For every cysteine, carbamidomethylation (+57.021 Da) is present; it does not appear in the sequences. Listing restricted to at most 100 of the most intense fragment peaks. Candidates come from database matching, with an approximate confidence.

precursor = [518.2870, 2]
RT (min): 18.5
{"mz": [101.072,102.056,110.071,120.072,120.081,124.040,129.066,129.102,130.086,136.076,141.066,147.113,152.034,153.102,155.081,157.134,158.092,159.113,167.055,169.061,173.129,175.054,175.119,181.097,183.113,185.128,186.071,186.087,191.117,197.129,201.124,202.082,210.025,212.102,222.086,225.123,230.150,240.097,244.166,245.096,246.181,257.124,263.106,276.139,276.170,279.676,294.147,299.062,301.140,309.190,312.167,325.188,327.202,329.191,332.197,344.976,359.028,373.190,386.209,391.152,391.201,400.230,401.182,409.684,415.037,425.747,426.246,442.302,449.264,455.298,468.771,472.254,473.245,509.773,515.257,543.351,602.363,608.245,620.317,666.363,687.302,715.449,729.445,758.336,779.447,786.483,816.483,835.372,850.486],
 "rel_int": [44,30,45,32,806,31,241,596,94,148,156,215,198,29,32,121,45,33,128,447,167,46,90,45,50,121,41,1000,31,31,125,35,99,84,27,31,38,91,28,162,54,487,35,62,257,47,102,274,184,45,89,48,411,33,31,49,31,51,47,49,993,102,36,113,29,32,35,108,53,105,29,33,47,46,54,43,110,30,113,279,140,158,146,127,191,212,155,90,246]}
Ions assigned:
  186.087 b2
  391.201 y3
  120.081 F immonium
  129.102 y1-H2O
  257.124 b3
  169.061 b2-NH3
  327.202 y3-CH4SO
  666.363 y5
  276.170 int. FK
  850.486 y7
  147.113 y1
  786.483 y7-CH4SO
  779.447 y6
  245.096 int. PM(+15.99)
  715.449 y6-CH4SO
  185.128 int. AL
  157.134 int. AL-CO
  602.363 y5-CH4SO
  455.298 y4-CH4SO
  294.147 y2
  130.086 y1-NH3
  240.097 b3-NH3
  276.139 y2-H2O
  373.190 y3-H2O
  509.773 prec-NH3^2
  158.092 a2
  101.072 Q immonium
  230.150 y2-CH4SO
  426.246 y7^2 M+1
  425.747 y7^2
  332.197 int. ALF
ID: GQALFKPM(+15.99)K (prob. 99%)
Monoisotopic mass: 1034.5583 Da
Mass error: +1.1 ppm
Matched intensity: 63%
Bond coverage: 6 of 8
Protein: Extracellular serine/threonine protein kinase FAM20C (FAM20C, Q8IXL6)
Residues: 280-288
Protein's organism: Homo sapiens
Observed mass: 1034.559 Da
Cleavage: one end was not made by the enzyme

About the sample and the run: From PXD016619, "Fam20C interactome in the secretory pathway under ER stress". The sample was obtained from Homo sapiens. Anti-FLAG immunoprecipitation from HepG2 lysates, SDS-PAGE, in-gel trypsin digestion; nano-LC on C18 column, Q Exactive, data-dependent top-20 HCD, positive mode. Conditions of this sample: strain: HepG2; material: cells; genotype: FLAG-tagged Fam20C overexpression; extract: anti-FLAG immunoprecipitation, in-gel digest. The peptides come from proteins digested with trypsin. Peptides were fragmented with HCD and the spectra were recorded on Q Exactive.